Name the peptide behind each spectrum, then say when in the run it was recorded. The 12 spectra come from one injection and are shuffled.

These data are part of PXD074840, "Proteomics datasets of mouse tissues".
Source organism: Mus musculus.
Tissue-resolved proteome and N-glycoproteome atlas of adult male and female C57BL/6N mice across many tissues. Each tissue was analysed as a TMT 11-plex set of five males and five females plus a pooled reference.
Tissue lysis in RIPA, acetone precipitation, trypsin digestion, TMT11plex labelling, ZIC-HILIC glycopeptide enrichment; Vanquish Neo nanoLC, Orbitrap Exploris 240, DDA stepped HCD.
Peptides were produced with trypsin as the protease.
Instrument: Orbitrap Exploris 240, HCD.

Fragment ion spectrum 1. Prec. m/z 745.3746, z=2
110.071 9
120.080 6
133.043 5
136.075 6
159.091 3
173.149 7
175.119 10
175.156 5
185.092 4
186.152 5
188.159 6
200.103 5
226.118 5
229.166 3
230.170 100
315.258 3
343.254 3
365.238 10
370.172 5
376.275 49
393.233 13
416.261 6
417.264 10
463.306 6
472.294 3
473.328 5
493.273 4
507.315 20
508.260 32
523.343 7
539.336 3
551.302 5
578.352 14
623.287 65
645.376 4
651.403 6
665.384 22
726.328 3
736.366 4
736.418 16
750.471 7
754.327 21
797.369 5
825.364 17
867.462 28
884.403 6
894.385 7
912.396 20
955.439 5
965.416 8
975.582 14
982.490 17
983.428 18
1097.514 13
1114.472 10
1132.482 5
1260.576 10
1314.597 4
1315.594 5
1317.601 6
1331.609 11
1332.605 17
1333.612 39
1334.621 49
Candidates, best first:
* (+229.16)-YDDMASAMK(+229.16) (confidence 0.99)
Ions assigned: 376.275 y1, 507.315 y2, 578.352 y3, 665.384 y4, 736.418 y5, 867.462 y6, 982.490 y7, 1097.514 y8, 393.233 b1, 508.260 b2, 623.287 b3, 754.327 b4, 825.364 b5, 912.396 b6, 983.428 b7, 1114.472 b8, 894.385 b6-H2O, 965.416 b7-H2O, 365.238 a1, 726.328 a4, 797.369 a5, 884.403 a6, 955.439 a7, 736.366 p-H2O^2, 136.075 imm(Y), 230.170 cleaved tag
Elution time: 42.2 minutes

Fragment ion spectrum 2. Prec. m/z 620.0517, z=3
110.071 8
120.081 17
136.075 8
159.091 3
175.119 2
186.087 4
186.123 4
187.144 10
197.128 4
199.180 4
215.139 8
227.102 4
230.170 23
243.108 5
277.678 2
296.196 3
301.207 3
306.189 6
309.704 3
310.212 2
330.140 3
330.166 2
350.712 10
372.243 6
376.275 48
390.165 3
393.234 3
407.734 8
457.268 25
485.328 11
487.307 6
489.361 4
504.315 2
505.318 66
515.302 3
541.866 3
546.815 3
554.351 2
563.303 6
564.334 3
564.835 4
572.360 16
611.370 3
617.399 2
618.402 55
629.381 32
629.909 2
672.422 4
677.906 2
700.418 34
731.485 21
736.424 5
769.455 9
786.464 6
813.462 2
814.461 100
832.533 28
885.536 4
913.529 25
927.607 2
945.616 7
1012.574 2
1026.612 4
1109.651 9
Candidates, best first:
* (+229.16)-AALSGANVLTLIEK(+229.16) (confidence 0.99)
Ions assigned: 376.275 y1, 505.318 y2, 618.402 y3, 309.704 y3^2, 731.485 y4, 832.533 y5, 945.616 y6, 301.207 b1, 372.243 b2, 485.328 b3, 572.360 b4, 629.381 b5, 700.418 b6, 814.461 b7, 913.529 b8, 1026.612 b9, 487.307 y2-H2O, 927.607 y6-H2O, 554.351 b4-H2O, 611.370 b5-H2O, 1109.651 b10-H2O, 672.422 a6, 786.464 a7, 885.536 a8, 186.087 int. AN, 187.144 int. LT-CO, 197.128 int. LT-H2O, 215.139 int. LT, 243.108 int. GAN, 330.140 int. SGAN, 457.268 int. TLIE, 230.170 cleaved tag
Elution time: 71.6 minutes

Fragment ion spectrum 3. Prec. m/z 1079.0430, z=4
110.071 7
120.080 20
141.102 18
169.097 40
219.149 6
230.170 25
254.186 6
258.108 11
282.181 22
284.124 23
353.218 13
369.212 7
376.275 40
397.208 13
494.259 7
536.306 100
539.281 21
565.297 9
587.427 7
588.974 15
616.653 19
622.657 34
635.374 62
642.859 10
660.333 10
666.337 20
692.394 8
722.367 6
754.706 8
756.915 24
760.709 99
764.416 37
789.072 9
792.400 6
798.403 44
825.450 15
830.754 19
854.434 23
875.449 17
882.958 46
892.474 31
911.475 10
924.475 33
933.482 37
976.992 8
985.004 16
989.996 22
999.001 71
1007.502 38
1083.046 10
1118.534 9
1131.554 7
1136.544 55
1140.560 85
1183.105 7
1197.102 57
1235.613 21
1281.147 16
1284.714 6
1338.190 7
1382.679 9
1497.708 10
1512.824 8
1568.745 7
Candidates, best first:
* (+229.16)-K(+229.16)AHC(+57.02)LSEVEHDTMPADLPAIAADFVEDQEVC(+57.02)K(+229.16) (confidence 0.99)
Ions assigned: 376.275 y1, 536.306 y2, 635.374 y3, 764.416 y4, 892.474 y5, 1007.502 y6, 1136.544 y7, 1235.613 y8, 1382.679 y9, 1497.708 y10, 1568.745 y11, 587.427 b1, 1284.714 b7, 642.859 b7^2, 692.394 b8^2, 1512.824 b9, 756.915 b9^2, 825.450 b10^2, 882.958 b11^2, 588.974 b11^3, 933.482 b12^2, 622.657 b12^3, 999.001 b13^2, 666.337 b13^3, 1083.046 b15^2, 722.367 b15^3, 1140.560 b16^2, 760.709 b16^3, 1197.102 b17^2, 798.403 b17^3, 830.754 b18^3, 1281.147 b19^2, 854.434 b19^3, 875.449 y5-NH3, 1118.534 y7-H2O, 924.475 b12-H2O^2, 989.996 b13-H2O^2, 1131.554 b16-H2O^2, 141.102 int. PA-CO, 169.097 int. PA, 258.108 int. QE, 282.181 int. LPA, 284.124 int. PAD, 353.218 int. PAIA, 397.208 int. PADL, 494.259 int. PADLP, 539.281 int. PAIAAD, 565.297 int. PADLPA, 110.071 imm(H), 120.080 imm(F), 230.170 cleaved tag
Elution time: 68.3 minutes

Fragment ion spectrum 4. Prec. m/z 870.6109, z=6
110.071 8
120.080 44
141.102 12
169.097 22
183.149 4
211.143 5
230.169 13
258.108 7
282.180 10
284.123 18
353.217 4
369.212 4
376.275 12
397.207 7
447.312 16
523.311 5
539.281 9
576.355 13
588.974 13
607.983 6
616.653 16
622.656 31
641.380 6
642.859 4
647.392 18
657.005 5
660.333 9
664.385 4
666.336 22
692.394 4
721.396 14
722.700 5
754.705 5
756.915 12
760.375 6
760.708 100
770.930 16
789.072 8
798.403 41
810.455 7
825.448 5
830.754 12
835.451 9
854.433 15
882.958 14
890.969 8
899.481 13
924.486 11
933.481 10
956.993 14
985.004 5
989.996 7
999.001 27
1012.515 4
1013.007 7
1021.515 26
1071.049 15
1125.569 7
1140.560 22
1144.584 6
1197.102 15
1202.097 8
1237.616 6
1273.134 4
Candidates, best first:
* (+229.16)-K(+229.16)AHC(+57.02)LSEVEHDTMPADLPAIAADFVEDQEVC(+57.02)K(+229.16)NYAEAK(+229.16) (confidence 0.98)
Ions assigned: 376.275 y1, 447.312 y2, 576.355 y3, 647.392 y4, 810.455 y5, 641.380 y7^2, 721.396 y8^2, 770.930 y9^2, 835.451 y10^2, 899.481 y11^2, 956.993 y12^2, 1021.515 y13^2, 1071.049 y14^2, 1144.584 y15^2, 1202.097 y16^2, 1237.616 y17^2, 1273.134 y18^2, 642.859 b7^2, 692.394 b8^2, 756.915 b9^2, 825.448 b10^2, 882.958 b11^2, 588.974 b11^3, 933.481 b12^2, 622.656 b12^3, 999.001 b13^2, 666.336 b13^3, 1140.560 b16^2, 760.708 b16^3, 1197.102 b17^2, 798.403 b17^3, 830.754 b18^3, 854.433 b19^3, 890.969 y11-NH3^2, 1012.515 y13-H2O^2, 1013.007 y13-NH3^2, 989.996 b13-H2O^2, 141.102 int. PA-CO, 169.097 int. PA, 183.149 int. LP-CO, 211.143 int. LP, 258.108 int. QE, 282.180 int. LPA, 284.123 int. PAD, 353.217 int. PAIA, 397.207 int. PADL, 539.281 int. PAIAAD, 110.071 imm(H), 120.080 imm(F), 230.169 cleaved tag
Elution time: 67.5 minutes

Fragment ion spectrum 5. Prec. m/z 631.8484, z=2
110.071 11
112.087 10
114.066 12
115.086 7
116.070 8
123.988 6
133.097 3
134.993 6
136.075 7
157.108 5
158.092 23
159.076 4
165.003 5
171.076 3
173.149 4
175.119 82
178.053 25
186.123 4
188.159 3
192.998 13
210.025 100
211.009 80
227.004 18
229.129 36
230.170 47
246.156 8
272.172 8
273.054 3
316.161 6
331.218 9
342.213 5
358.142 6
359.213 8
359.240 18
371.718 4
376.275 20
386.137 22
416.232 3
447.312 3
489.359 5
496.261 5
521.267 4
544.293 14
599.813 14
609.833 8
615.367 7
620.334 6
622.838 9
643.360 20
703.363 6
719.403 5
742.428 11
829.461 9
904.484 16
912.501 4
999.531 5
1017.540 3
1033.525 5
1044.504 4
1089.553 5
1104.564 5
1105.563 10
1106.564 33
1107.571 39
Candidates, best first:
* (+229.16)-EGQVVSTSAR (confidence 0.99)
Ions assigned: 175.119 y1, 246.156 y2, 521.267 y5, 620.334 y6, 719.403 y7, 904.484 y9, 359.213 b1, 416.232 b2, 544.293 b3, 643.360 b4, 742.428 b5, 829.461 b6, 1017.540 b8, 157.108 y1-H2O, 158.092 y1-NH3, 229.129 y2-NH3, 316.161 y3-NH3, 912.501 b7-H2O, 999.531 b8-H2O, 331.218 a1, 615.367 a4, 622.838 p-H2O^2, 112.087 imm(R-NH3), 230.170 cleaved tag
Elution time: 20.8 minutes

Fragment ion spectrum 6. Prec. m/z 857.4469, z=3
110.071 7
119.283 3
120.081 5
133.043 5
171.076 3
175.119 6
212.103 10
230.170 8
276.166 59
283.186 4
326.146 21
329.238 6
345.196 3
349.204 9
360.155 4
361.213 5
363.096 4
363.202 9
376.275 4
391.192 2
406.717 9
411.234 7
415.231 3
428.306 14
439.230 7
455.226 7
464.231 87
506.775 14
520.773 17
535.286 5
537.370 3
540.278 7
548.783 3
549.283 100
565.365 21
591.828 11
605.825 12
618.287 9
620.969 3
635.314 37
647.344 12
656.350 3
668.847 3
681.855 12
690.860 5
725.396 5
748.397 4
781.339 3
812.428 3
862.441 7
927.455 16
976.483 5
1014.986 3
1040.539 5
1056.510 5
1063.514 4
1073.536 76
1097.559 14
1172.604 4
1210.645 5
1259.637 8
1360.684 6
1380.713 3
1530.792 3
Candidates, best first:
* (+229.16)-VVHC(+57.02)SDLGLTSVPNNIPFDTR (confidence 0.99)
Ions assigned: 175.119 y1, 276.166 y2, 391.192 y3, 635.314 y5, 748.397 y6, 862.441 y7, 976.483 y8, 1073.536 y9, 1172.604 y10, 1259.637 y11, 1360.684 y12, 1530.792 y14, 329.238 b1, 428.306 b2, 565.365 b3, 283.186 b3^2, 725.396 b4, 363.202 b4^2, 812.428 b5, 406.717 b5^2, 927.455 b6, 464.231 b6^2, 1040.539 b7, 520.773 b7^2, 1097.559 b8, 549.283 b8^2, 1210.645 b9, 605.825 b9^2, 656.350 b10^2, 618.287 y5-NH3, 1056.510 y9-NH3, 455.226 b6-H2O^2, 540.278 b8-H2O^2, 647.344 b10-H2O^2, 1380.713 b11-H2O, 690.860 b11-H2O^2, 537.370 a3, 212.103 int. PN, 326.146 int. PNN, 360.155 int. PFD, 363.096 int. C(+57.02)SD, 439.230 int. PNNI, 110.071 imm(H), 120.081 imm(F), 133.043 imm(C(cam)), 230.170 cleaved tag
Elution time: 56.5 minutes

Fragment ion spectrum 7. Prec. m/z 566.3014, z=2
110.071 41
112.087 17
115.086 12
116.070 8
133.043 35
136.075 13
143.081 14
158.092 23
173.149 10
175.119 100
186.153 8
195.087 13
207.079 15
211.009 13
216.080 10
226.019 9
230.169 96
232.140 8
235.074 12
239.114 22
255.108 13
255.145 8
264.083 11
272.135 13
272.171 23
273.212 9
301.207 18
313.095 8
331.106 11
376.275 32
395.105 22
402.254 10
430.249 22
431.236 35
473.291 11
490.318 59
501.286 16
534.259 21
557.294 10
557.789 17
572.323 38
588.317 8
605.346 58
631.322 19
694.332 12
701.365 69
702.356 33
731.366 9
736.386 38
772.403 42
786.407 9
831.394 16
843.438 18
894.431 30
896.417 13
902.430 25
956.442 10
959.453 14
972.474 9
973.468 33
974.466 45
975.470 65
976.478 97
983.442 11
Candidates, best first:
* (+229.16)-AEAAEAANR (confidence 0.99)
Ions assigned: 175.119 y1, 431.236 y4, 702.356 y7, 831.394 y8, 301.207 b1, 430.249 b2, 501.286 b3, 572.323 b4, 701.365 b5, 772.403 b6, 843.438 b7, 158.092 y1-NH3, 272.135 y2-NH3, 273.212 a1, 402.254 a2, 473.291 a3, 557.294 p-H2O^2, 557.789 p-NH3^2, 112.087 imm(R-NH3), 230.169 cleaved tag
Elution time: 15.4 minutes

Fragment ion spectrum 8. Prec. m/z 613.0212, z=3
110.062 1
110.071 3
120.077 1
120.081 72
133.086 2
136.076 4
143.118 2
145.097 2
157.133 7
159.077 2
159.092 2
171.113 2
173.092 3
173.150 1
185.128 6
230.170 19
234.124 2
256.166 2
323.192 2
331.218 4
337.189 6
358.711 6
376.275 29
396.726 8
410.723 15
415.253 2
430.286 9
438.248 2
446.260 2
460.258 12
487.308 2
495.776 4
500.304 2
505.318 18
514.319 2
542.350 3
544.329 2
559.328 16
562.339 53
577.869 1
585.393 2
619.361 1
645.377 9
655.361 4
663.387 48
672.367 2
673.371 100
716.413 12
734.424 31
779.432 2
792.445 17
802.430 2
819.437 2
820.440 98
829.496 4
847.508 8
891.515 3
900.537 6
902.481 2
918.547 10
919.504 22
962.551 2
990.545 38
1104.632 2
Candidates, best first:
* (+229.16)-TVENFVALATGEK(+229.16) (confidence 0.99)
Ions assigned: 376.275 y1, 505.318 y2, 562.339 y3, 663.387 y4, 734.424 y5, 847.508 y6, 918.547 y7, 331.218 b1, 430.286 b2, 559.328 b3, 673.371 b4, 820.440 b5, 919.504 b6, 990.545 b7, 487.308 y2-H2O, 544.329 y3-H2O, 645.377 y4-H2O, 323.192 y4-H2O^2, 716.413 y5-H2O, 358.711 y5-H2O^2, 829.496 y6-H2O, 415.253 y6-H2O^2, 900.537 y7-H2O, 500.304 y8-H2O^2, 655.361 b4-H2O, 802.430 b5-H2O, 902.481 b6-NH3, 792.445 a5, 891.515 a6, 962.551 a7, 143.118 int. VA-CO, 145.097 int. AT-CO, 157.133 int. AL-CO, 159.077 int. TG, 171.113 int. VA, 173.092 int. AT, 185.128 int. AL, 256.166 int. ALA, 120.081 imm(F), 230.170 cleaved tag
Elution time: 67.0 minutes

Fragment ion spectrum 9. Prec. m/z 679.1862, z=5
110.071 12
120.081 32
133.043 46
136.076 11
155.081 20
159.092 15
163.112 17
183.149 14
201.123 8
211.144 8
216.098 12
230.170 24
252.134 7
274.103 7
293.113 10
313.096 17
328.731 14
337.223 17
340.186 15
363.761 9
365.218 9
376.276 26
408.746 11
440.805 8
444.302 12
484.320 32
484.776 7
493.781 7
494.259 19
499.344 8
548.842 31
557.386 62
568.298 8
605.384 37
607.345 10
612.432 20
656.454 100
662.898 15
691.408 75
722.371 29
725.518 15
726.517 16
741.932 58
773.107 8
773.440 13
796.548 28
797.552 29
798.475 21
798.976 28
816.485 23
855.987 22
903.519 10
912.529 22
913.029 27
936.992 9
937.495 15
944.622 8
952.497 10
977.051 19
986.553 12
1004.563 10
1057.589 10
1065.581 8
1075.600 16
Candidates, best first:
* (+229.16)-LTLVC(+57.02)STAPGPLELDLTGDLESFK(+229.16)K(+229.16) (confidence 0.99)
Ions assigned: 376.276 y1, 440.805 y3^2, 484.320 y4^2, 548.842 y5^2, 605.384 y6^2, 662.898 y7^2, 691.408 y8^2, 741.932 y9^2, 798.475 y10^2, 855.987 y11^2, 912.529 y12^2, 977.051 y13^2, 773.107 y17^3, 444.302 b2, 557.386 b3, 656.454 b4, 816.485 b5, 903.519 b6, 1004.563 b7, 1075.600 b8, 986.553 b7-H2O, 1057.589 b8-H2O, 155.081 int. PG, 183.149 int. PL-CO, 211.144 int. PL, 252.134 int. PGP, 274.103 int. TGD, 340.186 int. PLE, 365.218 int. PGPL, 494.259 int. PGPLE, 568.298 int. PLELD, 607.345 int. PGPLEL, 120.081 imm(F), 133.043 imm(C(cam)), 230.170 cleaved tag, 773.440 y17^3 M+1, 798.976 y10^2 M+1, 913.029 y12^2 M+1
Elution time: 80.4 minutes

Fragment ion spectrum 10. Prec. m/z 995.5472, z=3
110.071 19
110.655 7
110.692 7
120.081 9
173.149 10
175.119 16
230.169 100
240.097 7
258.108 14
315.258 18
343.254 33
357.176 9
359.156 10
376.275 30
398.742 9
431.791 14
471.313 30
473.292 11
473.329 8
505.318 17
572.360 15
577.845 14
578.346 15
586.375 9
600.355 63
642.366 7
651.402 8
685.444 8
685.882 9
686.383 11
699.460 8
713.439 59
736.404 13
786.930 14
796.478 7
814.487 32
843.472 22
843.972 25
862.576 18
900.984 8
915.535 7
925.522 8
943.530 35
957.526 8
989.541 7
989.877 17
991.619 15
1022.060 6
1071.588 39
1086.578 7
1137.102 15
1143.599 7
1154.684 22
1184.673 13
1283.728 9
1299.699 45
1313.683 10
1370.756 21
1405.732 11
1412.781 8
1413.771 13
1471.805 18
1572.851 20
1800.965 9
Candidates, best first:
* (+229.16)-IQEITEQLDITTSEYEK(+229.16)EK(+229.16) (confidence 0.99)
Ions assigned: 376.275 y1, 505.318 y2, 862.576 y3, 431.791 y3^2, 991.619 y4, 1154.684 y5, 577.845 y5^2, 1283.728 y6, 642.366 y6^2, 1370.756 y7, 685.882 y7^2, 1471.805 y8, 736.404 y8^2, 1572.851 y9, 786.930 y9^2, 843.472 y10^2, 1800.965 y11, 900.984 y11^2, 957.526 y12^2, 343.254 b1, 471.313 b2, 600.355 b3, 713.439 b4, 814.487 b5, 943.530 b6, 1071.588 b7, 1184.673 b8, 1299.699 b9, 1412.781 b10, 796.478 b5-H2O, 925.522 b6-H2O, 315.258 a1, 572.360 a3, 685.444 a4, 915.535 a6, 989.541 p-H2O^3, 989.877 p-NH3^3, 240.097 int. QE-H2O, 258.108 int. QE, 357.176 int. QLD, 359.156 int. TEQ, 230.169 cleaved tag, 578.346 y5^2 M+1, 686.383 y7^2 M+1, 843.972 y10^2 M+1
Elution time: 66.9 minutes

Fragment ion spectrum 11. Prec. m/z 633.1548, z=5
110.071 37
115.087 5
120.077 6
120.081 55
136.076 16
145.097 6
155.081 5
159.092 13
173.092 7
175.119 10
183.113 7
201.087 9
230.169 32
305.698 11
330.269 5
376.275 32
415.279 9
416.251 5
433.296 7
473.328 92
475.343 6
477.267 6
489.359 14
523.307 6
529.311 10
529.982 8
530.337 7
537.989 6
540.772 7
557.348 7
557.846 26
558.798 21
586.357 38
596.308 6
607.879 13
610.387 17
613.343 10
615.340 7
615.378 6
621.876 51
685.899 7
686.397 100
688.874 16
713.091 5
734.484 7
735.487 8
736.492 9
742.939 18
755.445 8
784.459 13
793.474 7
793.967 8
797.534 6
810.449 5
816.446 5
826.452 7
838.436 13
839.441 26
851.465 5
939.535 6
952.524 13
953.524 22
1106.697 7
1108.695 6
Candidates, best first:
* (+229.16)-K(+229.16)IEIGDGAELTAEFLYDEVHPK(+229.16) (confidence 0.99)
Ions assigned: 376.275 y1, 473.328 y2, 610.387 y3, 305.698 y3^2, 953.524 y6, 477.267 y6^2, 558.798 y7^2, 615.340 y8^2, 688.874 y9^2, 839.441 y12^2, 415.279 b3^2, 557.846 b6^2, 586.357 b7^2, 621.876 b8^2, 686.397 b9^2, 742.939 b10^2, 784.459 b11-H2O^2, 145.097 int. TA-CO, 155.081 int. TA-H2O, 173.092 int. TA, 201.087 int. AE, 110.071 imm(H), 120.081 imm(F), 136.076 imm(Y), 230.169 cleaved tag
Elution time: 73.5 minutes

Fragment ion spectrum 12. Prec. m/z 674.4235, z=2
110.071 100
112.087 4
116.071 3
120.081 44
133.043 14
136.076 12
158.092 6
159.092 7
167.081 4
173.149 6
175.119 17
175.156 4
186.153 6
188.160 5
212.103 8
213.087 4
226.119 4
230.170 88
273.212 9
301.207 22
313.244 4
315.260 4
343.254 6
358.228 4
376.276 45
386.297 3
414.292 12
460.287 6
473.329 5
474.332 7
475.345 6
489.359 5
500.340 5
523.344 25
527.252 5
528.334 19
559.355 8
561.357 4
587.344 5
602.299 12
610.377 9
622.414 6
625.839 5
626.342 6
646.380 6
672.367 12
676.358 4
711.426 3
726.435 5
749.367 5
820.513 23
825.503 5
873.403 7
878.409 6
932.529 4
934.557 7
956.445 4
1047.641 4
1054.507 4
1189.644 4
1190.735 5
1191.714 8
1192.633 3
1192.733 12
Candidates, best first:
* (+229.16)-ALNPTVFK(+229.16) (confidence 0.99)
Ions assigned: 376.276 y1, 523.344 y2, 622.414 y3, 820.513 y5, 934.557 y6, 1047.641 y7, 301.207 b1, 414.292 b2, 528.334 b3, 726.435 b5, 825.503 b6, 273.212 a1, 386.297 a2, 500.340 a3, 120.081 imm(F), 230.170 cleaved tag
Elution time: 50.7 minutes